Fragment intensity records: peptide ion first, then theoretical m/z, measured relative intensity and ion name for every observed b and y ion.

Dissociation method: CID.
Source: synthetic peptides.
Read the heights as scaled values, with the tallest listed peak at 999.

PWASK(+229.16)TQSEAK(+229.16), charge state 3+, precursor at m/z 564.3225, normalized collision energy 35
900.514=10 b6 / 892.494=100 y6 / 799.466=160 b5 / 797.454=110 y10++ / 791.446=70 y5 / 704.414=999 y9++ / 668.895=529 y8++ / 663.387=539 y4 /
658.346=60 b10++ / 625.379=80 y7++ / 622.827=100 b9++ / 576.355=170 y3 / 558.306=50 b8++ / 514.790=250 b7++ / 450.761=90 b6++ / 447.313=190 y2 /
446.750=30 y6++ / 442.208=100 b4 / 400.237=160 b5++ / 396.227=10 y5++ / 376.276=150 y1 / 355.176=100 b3 / 332.197=10 y4++ / 288.681=20 y3++ /
284.139=190 b2

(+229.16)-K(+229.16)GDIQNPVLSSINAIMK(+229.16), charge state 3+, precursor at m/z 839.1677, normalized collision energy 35
1401.834=111 y11 / 1310.783=55 b8 / 1304.781=111 y10 / 1211.715=83 b7 / 1205.713=250 y9 / 1114.662=222 b6 / 1092.628=416 y8 / 1070.614=416 b16++ /
1005.596=805 y7 / 1000.619=166 b5 / 965.037=333 y16++ / 948.551=777 b14++ / 936.527=55 y15++ / 918.564=278 y6 / 913.033=472 b13++ / 879.013=250 y14++ /
872.561=83 b4 / 856.011=111 b12++ / 822.471=166 y13++ / 805.480=999 y5 / 799.469=305 b11++ / 759.477=278 b3 / 758.442=139 y12++ / 755.953=444 b10++ /
712.437=943 b9++ / 701.420=166 y11++ / 691.437=416 y4 / 655.895=777 b8++ / 652.894=194 y10++ / 644.450=28 b2 / 620.400=500 y3 / 606.361=749 b7++ /
603.360=83 y9++ / 587.428=83 b1 / 557.835=666 b6++ / 546.818=28 y8++ / 507.316=389 y2 / 503.302=28 y7++ / 500.813=166 b5++ / 459.786=55 y6++ /
403.244=28 y5++ / 380.242=194 b3++ / 376.276=805 y1 / 310.704=28 y3++ / 294.218=28 b1++

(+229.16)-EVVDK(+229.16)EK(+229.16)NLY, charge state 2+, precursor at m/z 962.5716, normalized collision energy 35
1565.930=90 y9 / 1466.862=130 y8 / 1367.793=190 y7 / 1252.767=839 y6 / 1158.677=330 b6 / 1029.635=100 b5 / 895.509=130 y5 / 872.035=999 b9++ /
815.493=819 b8++ / 783.469=330 y9++ / 766.466=410 y4 / 758.471=340 b7++ / 733.935=70 y8++ / 684.400=70 y7++ / 672.377=879 b4 / 626.887=889 y6++ /
579.842=30 b6++ / 557.350=140 b3 / 515.321=20 b5++ / 458.281=130 b2 / 359.213=180 b1

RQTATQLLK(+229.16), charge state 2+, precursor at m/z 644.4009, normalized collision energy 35
1131.693=999 y8 / 1003.635=224 y7 / 912.526=612 b8 / 902.587=184 y6 / 831.550=163 y5 / 799.442=122 b7 / 730.502=224 y4 / 686.358=102 b6 /
602.444=347 y3 / 566.350=306 y8++ / 558.299=245 b5 / 502.321=41 y7++ / 489.360=449 y2 / 457.252=61 b4 / 416.279=61 y5++ / 386.215=82 b3 /
376.276=877 y1 / 343.683=61 b6++ / 285.167=41 b2 / 229.130=41 b4++

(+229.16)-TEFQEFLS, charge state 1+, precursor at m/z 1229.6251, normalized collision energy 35
1124.583=999 b7 / 1011.498=799 b6 / 864.430=509 b5 / 735.387=170 b4 / 607.329=90 b3 / 460.260=70 b2

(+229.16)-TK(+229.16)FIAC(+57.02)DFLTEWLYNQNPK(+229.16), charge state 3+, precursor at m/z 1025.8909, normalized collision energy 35
1784.966=40 b11 / 1781.942=20 y12 / 1655.923=10 b10 / 1554.875=40 b9 / 1521.790=50 y10 / 1441.791=20 b8 / 1420.742=40 y9 / 1350.698=40 b18++ /
1302.172=999 b17++ / 1294.723=120 b7 / 1291.700=150 y8 / 1245.151=509 b16++ / 1181.121=300 b15++ / 1179.696=20 b6 / 1124.100=430 b14++ / 1105.620=180 y7 /
1042.568=529 b13++ / 992.536=500 y6 / 986.026=699 b12++ / 948.628=70 b4 / 892.987=909 b11++ / 891.475=20 y12++ / 835.544=20 b3 / 829.473=290 y5 /
828.465=220 b10++ / 777.941=360 b9++ / 721.399=180 b8++ / 715.430=120 y4 / 688.476=20 b2 / 647.865=310 b7++ / 646.353=20 y8++ / 590.352=20 b6++ /
587.371=140 y3 / 474.818=90 b4++ / 473.328=480 y2 / 376.276=100 y1

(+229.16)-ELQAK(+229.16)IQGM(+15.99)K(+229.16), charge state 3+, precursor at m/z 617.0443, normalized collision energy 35
745.960=333 y9++ / 635.400=666 b7++ / 589.870=666 y6++ / 571.371=999 b6++ / 514.829=333 b5++

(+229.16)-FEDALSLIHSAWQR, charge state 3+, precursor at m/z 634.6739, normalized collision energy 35
1118.630=390 b8 / 1097.585=30 y9 / 1010.553=30 y8 / 1005.545=310 b7 / 897.469=220 y7 / 892.461=230 b6 / 864.451=140 b13++ / 805.429=160 b5 /
800.422=60 b12++ / 784.385=999 y6 / 763.392=20 y13++ / 707.382=50 b11++ / 698.870=180 y12++ / 692.345=220 b4 / 671.864=230 b10++ / 647.326=799 y5 /
641.357=50 y11++ / 628.348=200 b9++ / 621.308=210 b3 / 605.838=30 y10++ / 560.294=330 y4 / 549.296=90 y9++ / 506.281=60 b2 / 489.257=160 y3 /
449.238=110 y7++ / 392.696=420 y6++ / 377.239=20 b1 / 303.178=20 y2

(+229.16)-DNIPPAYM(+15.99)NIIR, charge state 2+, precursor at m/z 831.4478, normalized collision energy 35
1487.777=40 b11 / 1374.693=10 b10 / 1317.698=110 y11 / 1261.608=10 b9 / 1203.655=40 y10 / 1147.566=10 b8 / 1090.571=899 y9 / 1000.530=50 b7 /
993.519=60 y8 / 837.467=40 b6 / 766.430=10 b5 / 669.377=70 b4 / 572.324=999 b3 / 545.789=40 y9++ / 515.330=20 y4 / 459.240=490 b2 /
401.287=10 y3 / 345.197=200 b1

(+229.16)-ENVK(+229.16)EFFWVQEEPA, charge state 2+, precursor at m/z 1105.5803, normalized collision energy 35
1638.837=30 y11 / 1637.909=40 b9 / 1538.841=20 b8 / 1352.761=40 b7 / 1205.693=20 b6 / 1061.057=30 b13++ / 1058.625=30 b5 / 1012.530=999 b12++ /
1005.468=90 y8 / 948.009=300 b11++ / 929.582=20 b4 / 883.488=180 b10++ / 819.922=140 y11++ / 769.924=90 b8++ / 676.884=50 b7++

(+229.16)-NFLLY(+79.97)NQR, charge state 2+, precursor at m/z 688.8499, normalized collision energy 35
1202.581=470 b7 / 1074.522=370 b6 / 1033.487=599 y7 / 960.479=410 b5 / 886.418=879 y6 / 773.334=529 y5 / 717.450=999 b4 / 660.250=559 y4 /
604.366=869 b3 / 491.282=749 b2 / 417.220=130 y3 / 344.213=500 b1 / 303.178=100 y2

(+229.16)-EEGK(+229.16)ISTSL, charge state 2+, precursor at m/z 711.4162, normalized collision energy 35
1203.698=20 b7 / 1102.651=30 b6 / 1063.620=310 y8 / 1015.619=70 b5 / 934.577=559 y7 / 902.535=90 b4 / 877.556=60 y6 / 645.869=999 b8++ /
602.353=829 b7++ / 551.829=500 b6++ / 545.277=60 b3 / 508.313=500 b5++ / 488.255=470 b2 / 451.771=450 b4++ / 439.281=20 y6++ / 359.213=300 b1 /
219.134=10 y2

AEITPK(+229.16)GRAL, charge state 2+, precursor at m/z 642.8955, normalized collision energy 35
1084.704=30 y8 / 971.620=100 y7 / 926.551=20 b7 / 870.572=260 y6 / 869.529=40 b6 / 607.377=60 y9++ / 577.348=130 b9++ / 542.856=999 y8++ /
541.830=250 b8++ / 512.271=90 b5 / 486.314=200 y7++ / 463.779=10 b7++ / 435.790=230 y6++ / 416.262=40 y4 / 415.219=40 b4 / 359.240=20 y3 /
314.171=50 b3 / 201.087=30 b2